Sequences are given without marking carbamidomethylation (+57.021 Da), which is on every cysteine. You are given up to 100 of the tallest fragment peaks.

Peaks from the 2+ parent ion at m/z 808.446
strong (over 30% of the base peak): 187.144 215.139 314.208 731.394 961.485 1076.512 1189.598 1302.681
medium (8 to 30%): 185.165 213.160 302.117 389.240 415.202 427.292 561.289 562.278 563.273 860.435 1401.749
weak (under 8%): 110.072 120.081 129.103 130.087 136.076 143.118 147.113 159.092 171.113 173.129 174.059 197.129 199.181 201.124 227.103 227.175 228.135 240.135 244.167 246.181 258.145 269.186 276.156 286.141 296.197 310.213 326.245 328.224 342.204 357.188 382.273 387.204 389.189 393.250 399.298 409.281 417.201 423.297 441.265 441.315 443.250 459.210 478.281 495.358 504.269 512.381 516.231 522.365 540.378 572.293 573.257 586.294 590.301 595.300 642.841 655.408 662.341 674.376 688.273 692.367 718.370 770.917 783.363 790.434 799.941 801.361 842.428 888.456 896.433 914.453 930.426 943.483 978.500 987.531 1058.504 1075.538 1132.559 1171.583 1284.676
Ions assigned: y1 +K = 147.113, y2 +E = 276.156, y3 +I = 389.240, y4 +D = 504.269, y5 +G = 561.289, y6 +L = 674.376, y7 +G = 731.394, y8 +E = 860.435, y9 +T = 961.485, y10 +D = 1076.512, y11 +L = 1189.598, y11^2 = 595.300, y12 +L = 1302.681, y13 +V = 1401.749, b2 +TL = 215.139, b3 +V = 314.208, b4 +L = 427.292, b5 +L = 540.378, b6 +D = 655.408, y1-H2O = 129.103, y1-NH3 = 130.087, y2-H2O = 258.145, y8-H2O = 842.428, y9-H2O = 943.483, y10-H2O = 1058.504, y11-H2O = 1171.583, y11-H2O^2 = 586.294, y12-H2O = 1284.676, y12-H2O^2 = 642.841, y13-H2O^2 = 692.367, b2-H2O = 197.129, b3-H2O = 296.197, b4-H2O = 409.281, b5-H2O = 522.365, a2 = 187.144, a4 = 399.298, a5 = 512.381, GL-CO internal = 143.118, GL internal = 171.113, LV-CO internal = 185.165, LL-CO internal = 199.181, LV internal = 213.160, LL internal = 227.175, GLG internal = 228.135, LGD internal = 286.141, LVL internal = 326.245, LLD internal = 342.204, LLDT internal = 443.250, LDTE internal = 459.210
Candidate peptides:
- TLVLLDTEGLGDIEK	high
PTMs: none; Matched intensity: 80%; Cleavages seen: 13 of 14; From protein: Guanylate-binding protein 2 (GBP2, P32456); Residues: 92-106; Protein's organism: Homo sapiens; Measured neutral mass: 1614.877 Da; Order not shown by the fragments: T1-L2

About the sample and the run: The sample derives from Homo sapiens. Dissociation method: HCD.